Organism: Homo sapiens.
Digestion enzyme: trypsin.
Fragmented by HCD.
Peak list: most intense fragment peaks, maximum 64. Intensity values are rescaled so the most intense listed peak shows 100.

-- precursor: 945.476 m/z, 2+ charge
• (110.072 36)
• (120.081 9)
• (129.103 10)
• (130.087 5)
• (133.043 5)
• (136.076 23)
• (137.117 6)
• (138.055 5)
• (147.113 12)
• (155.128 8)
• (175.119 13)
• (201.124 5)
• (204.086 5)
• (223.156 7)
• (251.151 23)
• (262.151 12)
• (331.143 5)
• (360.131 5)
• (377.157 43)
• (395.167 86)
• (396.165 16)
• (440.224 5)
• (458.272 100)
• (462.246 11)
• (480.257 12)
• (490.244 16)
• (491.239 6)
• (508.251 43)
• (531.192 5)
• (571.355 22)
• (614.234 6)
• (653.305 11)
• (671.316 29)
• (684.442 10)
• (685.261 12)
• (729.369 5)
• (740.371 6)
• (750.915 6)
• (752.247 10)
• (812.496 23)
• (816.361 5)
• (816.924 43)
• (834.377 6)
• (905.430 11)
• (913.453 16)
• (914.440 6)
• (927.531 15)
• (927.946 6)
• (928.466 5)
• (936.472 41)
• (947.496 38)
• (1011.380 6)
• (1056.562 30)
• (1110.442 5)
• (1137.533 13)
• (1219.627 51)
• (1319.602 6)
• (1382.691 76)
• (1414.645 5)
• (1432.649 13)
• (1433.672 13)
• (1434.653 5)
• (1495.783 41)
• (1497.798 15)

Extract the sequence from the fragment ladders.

The 2+ precursor at m/z 945.476 corresponds to a neutral mass of 1888.937 Da.

y ions: C-terminus first, starting mass water plus a proton (19.018):
y1 175.119: +156.101 = R
y2 262.151: +87.032 = S
y4 458.272: +196.121 = a gap (could be P + V, in either order)
y5 571.355: +113.083 = L/I
y6 684.442: +113.087 = L/I
y7 812.496: +128.054 = Q
y8 927.531: +115.035 = D
y9 1056.562: +129.031 = a gap consistent with E
y10 1219.627: +163.065 = Y
y11 1382.691: +163.064 = Y
y12 1495.783: +113.092 = L/I
From the last y ion up to MH+: 394.16 = a gap, left open

b ladder as read from the N-terminus, with a proton (1.007) as the base:
b 395.167: +394.160 = a gap, left open
b 508.251: +113.084 = L/I
b 671.316: +163.065 = Y
b 834.377: +163.061 = Y
b 1319.602: +485.225 = a gap, left open

That gives <gap 394.160>LYY<gap 129.031>DQLL<gap 196.121>SR; these steps do not settle the rest. L is written for L/I.

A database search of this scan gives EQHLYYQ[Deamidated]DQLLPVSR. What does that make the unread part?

Gap 394.160 -> EQH (394.160)
Gap 129.031 -> Q[Deamidated] (129.043)
Gap 196.121 -> PV (196.121)
Total: 1888.932 Da calculated, 1888.937 Da from the precursor.

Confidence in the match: 0.99
Marked peaks: y4 = 458.272 | b3 = 395.167 | y11 = 1382.691 | y10 = 1219.627 | y13 2+ = 816.924 | b3-H2O = 377.157 | b4 = 508.251 | parent-H2O 2+ = 936.472 | y12 = 1495.783 | H immonium = 110.072 | y9 = 1056.562 | b5 = 671.316 | Y immonium = 136.076 | internal HL = 251.151 | y7 = 812.496 | y5 = 571.355 | b4-H2O = 490.244 | y8 = 927.531 | y1 = 175.119 | y2 = 262.151 | a4 = 480.257 | b5-H2O = 653.305 | y6 = 684.442 | internal HL-CO = 223.156 | b10 = 1319.602 | b6 = 834.377 | b6-H2O = 816.361 | b11-H2O = 1414.645